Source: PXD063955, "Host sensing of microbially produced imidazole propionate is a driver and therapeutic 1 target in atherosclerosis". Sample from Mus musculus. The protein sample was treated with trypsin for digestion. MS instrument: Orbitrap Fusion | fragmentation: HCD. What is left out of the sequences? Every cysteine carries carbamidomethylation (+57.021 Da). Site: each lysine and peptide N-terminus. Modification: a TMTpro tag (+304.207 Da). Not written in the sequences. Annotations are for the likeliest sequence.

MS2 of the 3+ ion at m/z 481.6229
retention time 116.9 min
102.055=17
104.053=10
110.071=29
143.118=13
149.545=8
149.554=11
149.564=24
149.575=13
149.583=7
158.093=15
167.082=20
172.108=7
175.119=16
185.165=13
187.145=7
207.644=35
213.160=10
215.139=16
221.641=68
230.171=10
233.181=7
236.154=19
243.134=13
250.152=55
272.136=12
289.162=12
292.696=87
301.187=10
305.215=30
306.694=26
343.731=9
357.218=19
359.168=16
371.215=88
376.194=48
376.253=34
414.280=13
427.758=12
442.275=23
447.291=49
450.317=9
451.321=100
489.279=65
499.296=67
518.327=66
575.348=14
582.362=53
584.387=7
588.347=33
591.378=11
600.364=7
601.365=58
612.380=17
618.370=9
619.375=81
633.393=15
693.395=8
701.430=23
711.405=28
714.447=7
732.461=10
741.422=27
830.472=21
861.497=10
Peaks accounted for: y1 (451.321) | b4 (619.375) | b3 (518.327) | b4-H2O (601.365) | y2 (582.362) | b2 (447.291) | b1 (376.253) | tag ion (305.215) | y3 (711.405) | E immonium (102.055) | a4 (591.378) | b6 (861.497) | b5 (732.461) | M immonium (104.053) | y3-H2O (693.395) | b5-H2O (714.447)
Matches: {"AAATIEMK": "confident"}
PTMs: only the fixed ones; Elemental formula: C51[13C]14H113N11[15N]4O18S; Calculated monoisotopic mass: 1441.8460 Da; Cleavages seen: 7 of 7; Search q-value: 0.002; Species: Mus musculus; Measured neutral mass: 1441.847 Da; Residues the ladder does not order: none